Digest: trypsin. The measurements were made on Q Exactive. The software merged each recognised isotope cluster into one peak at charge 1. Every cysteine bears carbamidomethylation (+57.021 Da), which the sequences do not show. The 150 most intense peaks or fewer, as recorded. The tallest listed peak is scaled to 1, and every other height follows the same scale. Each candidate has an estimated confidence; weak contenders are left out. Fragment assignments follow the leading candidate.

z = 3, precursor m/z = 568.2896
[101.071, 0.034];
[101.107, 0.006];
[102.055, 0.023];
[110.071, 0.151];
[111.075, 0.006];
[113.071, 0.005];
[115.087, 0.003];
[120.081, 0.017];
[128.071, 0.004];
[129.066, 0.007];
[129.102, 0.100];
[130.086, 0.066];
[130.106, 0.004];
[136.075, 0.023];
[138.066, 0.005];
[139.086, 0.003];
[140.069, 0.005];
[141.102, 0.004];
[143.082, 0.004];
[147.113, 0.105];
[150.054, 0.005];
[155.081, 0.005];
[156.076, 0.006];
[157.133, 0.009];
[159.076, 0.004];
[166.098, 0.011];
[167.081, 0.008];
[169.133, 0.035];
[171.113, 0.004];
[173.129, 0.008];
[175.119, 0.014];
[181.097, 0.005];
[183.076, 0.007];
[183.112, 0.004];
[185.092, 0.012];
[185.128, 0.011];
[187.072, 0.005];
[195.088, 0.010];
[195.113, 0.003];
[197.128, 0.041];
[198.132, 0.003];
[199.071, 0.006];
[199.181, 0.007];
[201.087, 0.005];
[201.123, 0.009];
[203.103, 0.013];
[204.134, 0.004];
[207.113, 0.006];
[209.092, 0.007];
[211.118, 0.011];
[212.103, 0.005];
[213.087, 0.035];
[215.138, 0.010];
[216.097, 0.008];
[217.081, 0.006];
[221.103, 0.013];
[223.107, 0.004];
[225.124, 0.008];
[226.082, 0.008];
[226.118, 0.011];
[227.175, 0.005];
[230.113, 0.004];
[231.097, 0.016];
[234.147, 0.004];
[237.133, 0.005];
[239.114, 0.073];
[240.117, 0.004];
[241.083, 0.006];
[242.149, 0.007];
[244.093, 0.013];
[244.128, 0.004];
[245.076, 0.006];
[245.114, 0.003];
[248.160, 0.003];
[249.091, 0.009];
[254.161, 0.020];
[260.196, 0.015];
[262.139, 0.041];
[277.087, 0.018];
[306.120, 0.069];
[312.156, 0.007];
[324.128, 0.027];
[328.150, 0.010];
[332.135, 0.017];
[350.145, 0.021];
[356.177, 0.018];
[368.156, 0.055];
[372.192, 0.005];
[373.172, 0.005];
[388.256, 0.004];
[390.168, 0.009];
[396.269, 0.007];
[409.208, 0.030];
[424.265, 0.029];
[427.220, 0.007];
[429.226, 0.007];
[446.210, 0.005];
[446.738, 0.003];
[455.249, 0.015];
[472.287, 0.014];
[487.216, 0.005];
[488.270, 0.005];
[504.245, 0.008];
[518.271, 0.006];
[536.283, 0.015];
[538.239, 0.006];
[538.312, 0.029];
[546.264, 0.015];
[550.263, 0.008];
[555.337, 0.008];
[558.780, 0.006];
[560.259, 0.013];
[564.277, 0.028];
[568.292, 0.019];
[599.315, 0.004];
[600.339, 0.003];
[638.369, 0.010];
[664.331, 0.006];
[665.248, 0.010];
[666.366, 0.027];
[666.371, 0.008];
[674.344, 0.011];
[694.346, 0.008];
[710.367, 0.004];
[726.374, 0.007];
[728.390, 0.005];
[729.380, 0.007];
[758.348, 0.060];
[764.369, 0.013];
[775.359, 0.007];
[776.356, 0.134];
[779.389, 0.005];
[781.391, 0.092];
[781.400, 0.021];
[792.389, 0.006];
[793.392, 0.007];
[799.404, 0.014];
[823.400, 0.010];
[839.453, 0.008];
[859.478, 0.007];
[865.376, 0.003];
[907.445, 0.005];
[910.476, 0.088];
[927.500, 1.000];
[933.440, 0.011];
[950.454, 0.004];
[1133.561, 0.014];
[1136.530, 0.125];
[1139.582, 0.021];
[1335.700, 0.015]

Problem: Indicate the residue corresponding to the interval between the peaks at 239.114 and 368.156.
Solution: The match is glutamate (E): gap 129.042, residue mass 129.043.

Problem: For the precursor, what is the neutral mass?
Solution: 1701.847 Da; that is (m/z − 1.00728) times 3.

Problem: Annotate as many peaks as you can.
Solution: 101.071 Imm-Q; 101.107 Imm-K; 102.055 Imm-E; 110.071 Imm-H; 111.075 Imm-H isotope; 129.102 y1-H2O; 130.086 y1-NH3; 130.106 y1-H2O isotope; 147.113 y1; 169.133 internal PV-CO; 171.113 internal AV; 185.092 internal PD-CO; 197.128 internal PV; 198.132 internal PV isotope; 203.103 internal TE-CO; 211.118 a2; 213.087 internal PD; 216.097 internal QD-CO; 221.103 b2-H2O; 231.097 internal TE; 239.114 b2; 240.117 b2 isotope; 244.093 internal QD; 244.128 y2-H2O; 245.114 y2-NH3; 254.161 internal PR; 262.139 y2; 312.156 internal VPD; 328.150 internal TEP; 350.145 b3-H2O; 368.156 b3; 372.192 y3-H2O; 373.172 y3-NH3; 409.208 internal PVPD; 424.265 internal PRAV; 427.220 internal TEPV; 455.249 y8-H2O++; 487.216 y4-NH3; 504.245 y4; 536.283 a5; 538.312 internal PRAVN; 546.264 b5-H2O; 564.277 b5; 568.292 precursor+++; 666.366 internal PRAVNQ; 674.344 y6; 758.348 b7-H2O; 776.356 b7; 910.476 y8-NH3; 927.500 y8; 1139.582 y10; 1335.700 y12

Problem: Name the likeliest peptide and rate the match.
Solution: HTEPVPDPRAVNQDK
P(correct): 99%
Also possible: none

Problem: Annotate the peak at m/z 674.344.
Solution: The ion y6 accounts for m/z 674.344: the last 6 residues (AVNQDK), charge 1+.